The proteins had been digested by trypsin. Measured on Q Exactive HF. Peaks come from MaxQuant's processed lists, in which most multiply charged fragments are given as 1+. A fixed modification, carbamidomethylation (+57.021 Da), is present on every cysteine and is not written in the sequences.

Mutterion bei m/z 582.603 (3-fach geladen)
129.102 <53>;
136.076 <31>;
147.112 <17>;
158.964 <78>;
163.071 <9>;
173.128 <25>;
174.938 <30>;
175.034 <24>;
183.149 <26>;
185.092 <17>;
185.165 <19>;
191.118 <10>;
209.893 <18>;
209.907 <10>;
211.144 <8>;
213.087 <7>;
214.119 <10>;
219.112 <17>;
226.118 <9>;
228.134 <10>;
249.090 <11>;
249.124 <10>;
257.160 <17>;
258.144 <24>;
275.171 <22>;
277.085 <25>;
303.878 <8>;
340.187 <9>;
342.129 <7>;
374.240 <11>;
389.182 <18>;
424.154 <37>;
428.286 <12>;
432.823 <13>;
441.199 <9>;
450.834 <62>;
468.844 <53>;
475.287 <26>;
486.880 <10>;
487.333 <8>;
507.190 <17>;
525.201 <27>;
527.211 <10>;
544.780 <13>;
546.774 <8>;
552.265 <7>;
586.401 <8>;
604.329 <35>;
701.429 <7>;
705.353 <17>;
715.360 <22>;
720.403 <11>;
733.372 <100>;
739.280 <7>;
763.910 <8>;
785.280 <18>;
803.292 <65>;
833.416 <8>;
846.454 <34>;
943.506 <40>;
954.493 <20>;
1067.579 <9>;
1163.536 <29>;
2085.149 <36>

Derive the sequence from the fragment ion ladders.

The precursor at m/z 582.603, charge 3+, has a neutral mass of 1744.787 Da.

y series, C-terminal end first, starting from the mass of water plus a proton (19.018):
y1 147.112: +128.094 = K
y2 275.171: +128.059 = Q
y3 374.240: +99.069 = V
y4 475.287: +101.047 = T
y5 604.329: +129.042 = E
y6 733.372: +129.043 = E
y7 846.454: +113.082 = L/I
y8 943.506: +97.052 = P
Final y -> MH+: 802.29 = an unassigned stretch

b fragments, read from the N-terminus, starting with one proton (1.007):
b2 277.085: +276.078 = a gap consistent with E + M(+15.99)
b3 424.154: +147.069 = F
b4 525.201: +101.047 = T
b6 803.292: +278.091 = a gap consistent with D + Y, or F + M, or M + M(+15.99)

Together the steps give {276.078}FT{278.091}PLEETVQK, with each open stretch written as its mass. L stands for leucine or isoleucine, which have the same mass.

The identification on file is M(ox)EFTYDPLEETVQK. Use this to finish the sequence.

M(ox)E weighs 276.078, for the gap of 276.078.
YD weighs 278.090, for the gap of 278.091.
The peptide's calculated mass is 1744.787 Da.

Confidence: confident
Labelled peaks:
m/z 147.112: y(1)
m/z 275.171: y(2)
m/z 374.240: y(3)
m/z 475.287: y(4)
m/z 604.329: y(5)
m/z 733.372: y(6)
m/z 846.454: y(7)
m/z 943.506: y(8)
m/z 277.085: b(2)
m/z 424.154: b(3)
m/z 525.201: b(4)
m/z 803.292: b(6)
m/z 129.102: y(1)-18
m/z 257.160: y(2)-18
m/z 258.144: y(2)-17
m/z 715.360: y(6)-18
m/z 213.087: b(2)-64
m/z 507.190: b(4)-18
m/z 785.280: b(6)-18
m/z 249.090: a(2)
m/z 183.149: int(PL-28)
m/z 211.144: int(PL)
m/z 228.134: int(VQ)
m/z 249.124: int(FT)
m/z 340.187: int(PLE)
m/z 527.211: int(FTYD)
m/z 136.076: Y immonium